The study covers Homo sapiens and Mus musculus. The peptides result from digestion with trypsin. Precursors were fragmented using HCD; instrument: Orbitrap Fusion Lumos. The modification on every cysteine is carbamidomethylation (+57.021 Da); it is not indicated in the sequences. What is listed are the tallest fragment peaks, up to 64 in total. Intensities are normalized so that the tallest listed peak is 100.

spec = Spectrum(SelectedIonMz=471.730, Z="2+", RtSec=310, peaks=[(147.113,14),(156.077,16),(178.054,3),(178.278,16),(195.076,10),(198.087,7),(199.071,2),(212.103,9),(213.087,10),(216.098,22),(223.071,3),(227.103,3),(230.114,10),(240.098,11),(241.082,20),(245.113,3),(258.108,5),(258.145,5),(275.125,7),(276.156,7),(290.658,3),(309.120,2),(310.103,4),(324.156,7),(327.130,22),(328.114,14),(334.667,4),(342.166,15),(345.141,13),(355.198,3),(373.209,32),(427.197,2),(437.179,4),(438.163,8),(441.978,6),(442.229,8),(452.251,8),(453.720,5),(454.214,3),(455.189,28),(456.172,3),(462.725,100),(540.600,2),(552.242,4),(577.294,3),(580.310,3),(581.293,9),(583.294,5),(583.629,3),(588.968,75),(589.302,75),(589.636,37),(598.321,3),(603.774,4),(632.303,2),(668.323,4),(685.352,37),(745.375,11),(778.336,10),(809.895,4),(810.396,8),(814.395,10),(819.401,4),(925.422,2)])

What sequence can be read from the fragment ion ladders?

With a charge of 2+, the precursor at m/z 471.730 amounts to 941.445 Da as a neutral molecule.

From a start of water plus a proton (19.018), the y ions read from the C-terminal end:
y1 147.113: +128.095 = K
y2 276.156: +129.043 = E
y3 373.209: +97.053 = P
y5 598.321: +225.112 = perhaps P + Q (order unknown)
y6 685.352: +87.031 = S
y7 814.395: +129.043 = E
What remains between the final y ion and the whole peptide (MH+)? 128.06 = Q

The b ions, taken from the N-terminus, build up from a proton (1.007):
b2 258.108: +257.101 = perhaps A + W, or C(+57.02) + P, or E + Q (order unknown)
b3 345.141: +87.033 = S

Combined: QES<gap 225.112>PEK. These steps give only the mass of each gap.

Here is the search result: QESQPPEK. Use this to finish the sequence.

QP accounts for the 225.112 gap (calc. 225.111).
Its calculated mass is 941.445 Da, and the precursor gives 941.445.

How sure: 99%
Fragment matches: 147.11 (y1); 276.16 (y2); 373.21 (y3); 598.32 (y5); 685.35 (y6); 814.40 (y7); 258.11 (b2); 345.14 (b3); 258.15 (y2-H2O); 355.20 (y3-H2O); 452.25 (y4-H2O); 580.31 (y5-H2O); 581.29 (y5-NH3); 290.66 (y5-H2O++); 668.32 (y6-NH3); 334.67 (y6-NH3++); 240.10 (b2-H2O); 241.08 (b2-NH3); 327.13 (b3-H2O); 328.11 (b3-NH3); 455.19 (b4-H2O); 456.17 (b4-NH3); 552.24 (b5-H2O); 778.34 (b7-H2O); 230.11 (a2); 462.73 (precursor-H2O++); 198.09 (int. SQ-H2O); 216.10 (int. SQ); 227.10 (int. PE); 324.16 (int. PPE)